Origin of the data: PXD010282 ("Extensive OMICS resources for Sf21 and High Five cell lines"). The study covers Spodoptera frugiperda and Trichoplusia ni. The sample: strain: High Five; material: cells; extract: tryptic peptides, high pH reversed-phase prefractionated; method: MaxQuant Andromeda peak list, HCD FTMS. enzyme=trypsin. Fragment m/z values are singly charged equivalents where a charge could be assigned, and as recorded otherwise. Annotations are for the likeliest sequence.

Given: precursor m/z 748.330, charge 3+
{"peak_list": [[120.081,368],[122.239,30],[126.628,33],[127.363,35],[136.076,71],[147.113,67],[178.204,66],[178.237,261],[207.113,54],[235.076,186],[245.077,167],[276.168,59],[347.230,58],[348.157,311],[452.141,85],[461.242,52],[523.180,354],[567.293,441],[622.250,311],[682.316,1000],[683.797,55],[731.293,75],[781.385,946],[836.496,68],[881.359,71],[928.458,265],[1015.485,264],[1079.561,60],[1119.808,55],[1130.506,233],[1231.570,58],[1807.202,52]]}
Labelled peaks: imm. F at 120.081 | imm. Y at 136.076 | b2 at 235.076 | int. DE at 245.077 | y2 at 276.168 | b3 at 348.157 | b4 at 461.242 | y4 at 567.293 | y5 at 682.316 | y6 at 781.385 | y7 at 928.458 | y8 at 1015.485 | y9 at 1130.506 | y10 at 1231.570
Peptide: M[Oxidation]SLIGSYDETDSFVDYQTR - confident, 99%
Modifications: oxidation on M1; Theoretical neutral mass: 2241.9736 Da; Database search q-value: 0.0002; Protein match: Talin-1 isoform X1 (LOC113499982, A0A7E5W6Y1); Position in protein: 1859-1877; Species: Trichoplusia ni; Observed mass: 2241.968 Da